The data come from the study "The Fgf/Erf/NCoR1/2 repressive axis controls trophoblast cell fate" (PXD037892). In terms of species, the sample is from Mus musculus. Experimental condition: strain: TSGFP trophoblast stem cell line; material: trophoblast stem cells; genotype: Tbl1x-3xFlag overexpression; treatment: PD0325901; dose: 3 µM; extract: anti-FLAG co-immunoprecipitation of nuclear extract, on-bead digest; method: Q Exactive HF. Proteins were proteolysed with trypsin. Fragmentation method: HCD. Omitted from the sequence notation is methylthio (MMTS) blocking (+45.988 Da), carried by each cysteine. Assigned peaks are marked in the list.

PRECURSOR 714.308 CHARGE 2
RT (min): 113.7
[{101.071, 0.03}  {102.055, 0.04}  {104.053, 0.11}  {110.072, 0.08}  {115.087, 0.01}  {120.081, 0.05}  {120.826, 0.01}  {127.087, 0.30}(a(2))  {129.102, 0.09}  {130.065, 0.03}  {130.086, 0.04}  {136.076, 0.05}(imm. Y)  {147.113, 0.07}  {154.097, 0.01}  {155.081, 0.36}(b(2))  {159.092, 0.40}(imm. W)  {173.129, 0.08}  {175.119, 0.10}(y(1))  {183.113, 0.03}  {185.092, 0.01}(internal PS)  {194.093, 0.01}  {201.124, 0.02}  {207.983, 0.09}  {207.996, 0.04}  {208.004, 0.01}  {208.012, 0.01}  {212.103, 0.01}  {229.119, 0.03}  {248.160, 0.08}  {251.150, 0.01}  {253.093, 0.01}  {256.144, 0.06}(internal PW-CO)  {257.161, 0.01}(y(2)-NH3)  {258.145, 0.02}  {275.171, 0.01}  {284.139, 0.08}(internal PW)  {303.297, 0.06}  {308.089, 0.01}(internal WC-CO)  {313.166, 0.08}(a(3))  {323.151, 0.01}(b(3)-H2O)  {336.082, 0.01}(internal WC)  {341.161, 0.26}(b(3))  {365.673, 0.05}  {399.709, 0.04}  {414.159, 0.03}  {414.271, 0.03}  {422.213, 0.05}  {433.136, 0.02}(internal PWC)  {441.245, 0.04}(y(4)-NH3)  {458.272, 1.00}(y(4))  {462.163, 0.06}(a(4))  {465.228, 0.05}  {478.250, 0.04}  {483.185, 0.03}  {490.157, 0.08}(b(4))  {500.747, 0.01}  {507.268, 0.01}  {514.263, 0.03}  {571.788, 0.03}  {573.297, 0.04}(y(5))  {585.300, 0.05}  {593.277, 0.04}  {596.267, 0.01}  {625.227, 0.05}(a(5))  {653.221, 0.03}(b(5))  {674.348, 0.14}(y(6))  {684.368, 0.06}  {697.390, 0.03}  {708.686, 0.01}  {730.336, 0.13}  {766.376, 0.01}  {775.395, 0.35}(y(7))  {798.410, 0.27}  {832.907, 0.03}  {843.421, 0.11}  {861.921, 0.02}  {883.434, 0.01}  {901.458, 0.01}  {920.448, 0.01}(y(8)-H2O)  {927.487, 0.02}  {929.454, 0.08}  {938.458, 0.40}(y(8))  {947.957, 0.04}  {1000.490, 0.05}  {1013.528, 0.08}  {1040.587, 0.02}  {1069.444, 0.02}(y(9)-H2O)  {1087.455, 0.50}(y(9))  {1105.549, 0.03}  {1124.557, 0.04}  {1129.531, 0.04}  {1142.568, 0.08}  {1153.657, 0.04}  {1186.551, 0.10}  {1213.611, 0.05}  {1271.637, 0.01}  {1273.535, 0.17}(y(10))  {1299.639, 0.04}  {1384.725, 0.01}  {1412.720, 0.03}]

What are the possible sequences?
GPWCYTTDPSVR
Estimated probability: 99%
Probably mixed in: ERVEAVNMAEGIIHDTETK, 3+, precursor 714.69. Ions: y(1) 147.113, y(2) 248.160, y(4) 478.250, b(4) 514.263, b(5) 585.300, y(5) 593.277, b(6) 684.368, y(6) 730.336, b(7) 798.410, y(7) 843.421, b(8) 929.454, b(9) 1000.490, y(9) 1013.528, b(10) 1129.531, y(10) 1142.568, b(11) 1186.551, y(11) 1213.611, b(12) 1299.639, b(13) 1412.720